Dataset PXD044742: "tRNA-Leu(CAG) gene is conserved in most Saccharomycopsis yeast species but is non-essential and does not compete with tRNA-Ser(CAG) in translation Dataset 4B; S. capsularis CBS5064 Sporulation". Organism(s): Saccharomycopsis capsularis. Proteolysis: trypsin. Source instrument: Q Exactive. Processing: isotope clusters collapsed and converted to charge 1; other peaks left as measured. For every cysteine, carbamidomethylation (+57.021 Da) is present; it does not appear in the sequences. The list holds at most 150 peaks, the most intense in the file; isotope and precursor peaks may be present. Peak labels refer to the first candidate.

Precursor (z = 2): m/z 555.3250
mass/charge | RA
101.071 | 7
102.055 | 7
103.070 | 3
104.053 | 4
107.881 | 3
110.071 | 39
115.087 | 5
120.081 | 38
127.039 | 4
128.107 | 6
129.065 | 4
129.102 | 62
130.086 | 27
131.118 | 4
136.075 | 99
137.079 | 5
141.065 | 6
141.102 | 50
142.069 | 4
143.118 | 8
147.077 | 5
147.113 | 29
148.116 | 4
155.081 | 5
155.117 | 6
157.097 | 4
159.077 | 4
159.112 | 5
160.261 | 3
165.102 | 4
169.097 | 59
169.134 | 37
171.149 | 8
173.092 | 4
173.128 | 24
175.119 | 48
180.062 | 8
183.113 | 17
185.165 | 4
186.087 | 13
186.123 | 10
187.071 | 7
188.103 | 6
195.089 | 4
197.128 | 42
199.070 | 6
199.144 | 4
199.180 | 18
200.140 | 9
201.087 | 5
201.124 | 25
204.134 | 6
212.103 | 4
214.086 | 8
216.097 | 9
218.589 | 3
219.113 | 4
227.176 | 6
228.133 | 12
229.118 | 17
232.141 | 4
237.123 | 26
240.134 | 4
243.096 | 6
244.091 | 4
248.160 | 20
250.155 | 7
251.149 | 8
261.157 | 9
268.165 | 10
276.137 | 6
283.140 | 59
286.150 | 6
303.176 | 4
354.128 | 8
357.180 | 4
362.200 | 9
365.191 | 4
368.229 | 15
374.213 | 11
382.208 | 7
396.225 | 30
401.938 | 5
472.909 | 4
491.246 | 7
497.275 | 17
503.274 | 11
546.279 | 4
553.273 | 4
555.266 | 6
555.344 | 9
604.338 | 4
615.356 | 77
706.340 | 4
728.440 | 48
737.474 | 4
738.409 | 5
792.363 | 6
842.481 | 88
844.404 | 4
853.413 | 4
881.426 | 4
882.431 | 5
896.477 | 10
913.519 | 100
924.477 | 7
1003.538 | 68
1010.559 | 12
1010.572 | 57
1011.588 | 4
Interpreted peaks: 913.519 y8; 842.481 y7; 615.356 y5; 283.140 internal-PAN; 1010.572 y9; 175.119 y1; 728.440 y6; 197.128 b2; 169.134 a2; 396.225 internal-PANL; 497.275 y9-17^2; 374.213 y3; 268.165 b3; 250.155 b3-18; 101.071 imm Q; 382.208 b4; 286.150 y2-17; 303.176 y2
Best match: VPANLIQAQR (0.99)
Modifications: none | Formula: C48H84N16O14 | Monoisotopic mass: 1108.6353 Da | Mass error: +0.1 ppm | Bond coverage: 8 of 9 | Source protein: 6-phosphogluconate dehydrogenase, decarboxylating (DASC09_037920, A0AAV5QPG0) | Protein positions: 440-449